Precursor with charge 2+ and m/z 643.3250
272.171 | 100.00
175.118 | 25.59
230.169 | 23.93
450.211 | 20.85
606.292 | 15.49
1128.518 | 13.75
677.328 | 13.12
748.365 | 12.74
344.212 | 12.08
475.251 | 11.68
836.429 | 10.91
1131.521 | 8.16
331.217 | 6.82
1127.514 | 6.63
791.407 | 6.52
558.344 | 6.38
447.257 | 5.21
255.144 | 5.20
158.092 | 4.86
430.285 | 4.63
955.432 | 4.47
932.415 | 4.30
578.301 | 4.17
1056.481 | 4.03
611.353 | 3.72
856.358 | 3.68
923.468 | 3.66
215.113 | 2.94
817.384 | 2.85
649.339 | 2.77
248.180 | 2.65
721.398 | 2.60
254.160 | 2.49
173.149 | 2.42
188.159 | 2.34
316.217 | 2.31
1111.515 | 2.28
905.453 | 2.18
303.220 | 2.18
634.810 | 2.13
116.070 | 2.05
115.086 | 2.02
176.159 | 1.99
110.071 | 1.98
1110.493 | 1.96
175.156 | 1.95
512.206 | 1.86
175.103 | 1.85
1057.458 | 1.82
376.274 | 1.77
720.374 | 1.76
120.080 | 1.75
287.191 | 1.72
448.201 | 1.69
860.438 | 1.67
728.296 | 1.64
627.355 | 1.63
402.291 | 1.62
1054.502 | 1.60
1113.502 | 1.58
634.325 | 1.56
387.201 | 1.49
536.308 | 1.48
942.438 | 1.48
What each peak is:
mz,ion
175.118,y(1)
230.169,cleaved tag
450.211,y(4)
836.429,b(5)
331.217,b(1)
558.344,b(3)
158.092,y(1)-NH3
430.285,b(2)
955.432,y(8)
856.358,y(7)
923.468,b(6)
215.113,y(2)-NH3
721.398,b(4)
1111.515,b(8)
905.453,b(6)-H2O
303.220,a(1)
634.810,p-NH3²⁺
728.296,y(6)
402.291,a(2)
1054.502,b(7)
634.325,p-H2O²⁺
What it could be: {"[TMT6plex]-TVQYDSMGR": "very strong, 99%"}
Elemental formula: C51[13C]4H89N14[15N]O18S | Calculated mass: 1284.6335 Da | Cleavages seen: 8 of 8 | Observed mass: 1284.635 Da | Termini: one end was not made by the enzyme

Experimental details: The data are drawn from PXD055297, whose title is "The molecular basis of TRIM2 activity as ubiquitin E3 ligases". Organisms in this study: Homo sapiens and Mus musculus. Sample conditions: method: TMT isobaric labelling, high pH reversed-phase fractionation, nanoLC-MS/MS DDA; fraction: fraction 7. The protease used was trypsin. The method of fragmentation was HCD.